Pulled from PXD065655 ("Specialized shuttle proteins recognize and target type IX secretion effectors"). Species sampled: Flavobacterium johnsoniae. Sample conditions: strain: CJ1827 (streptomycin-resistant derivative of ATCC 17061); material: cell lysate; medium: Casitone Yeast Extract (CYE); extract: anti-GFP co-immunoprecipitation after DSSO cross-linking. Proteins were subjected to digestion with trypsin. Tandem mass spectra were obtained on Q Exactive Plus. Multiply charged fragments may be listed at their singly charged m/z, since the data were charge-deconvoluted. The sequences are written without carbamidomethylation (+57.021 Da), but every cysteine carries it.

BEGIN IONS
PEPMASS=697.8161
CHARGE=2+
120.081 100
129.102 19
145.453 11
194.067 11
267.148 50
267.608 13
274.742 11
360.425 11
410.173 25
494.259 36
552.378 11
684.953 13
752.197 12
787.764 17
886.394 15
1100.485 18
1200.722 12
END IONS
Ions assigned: 120.081 Imm-F; 267.148 a2; 494.259 y4; 410.173 b3; 129.102 y1-H2O; 1100.485 y9; 886.394 y7
Sequence: FFDVDYNPYSK (90%)
Formula: C67H87N13O20
Precursor mass error: -1.0 ppm
Explained intensity: 68%
Measured neutral mass: 1393.618 Da
Stretches of unproven order: D5-N7, P8-K11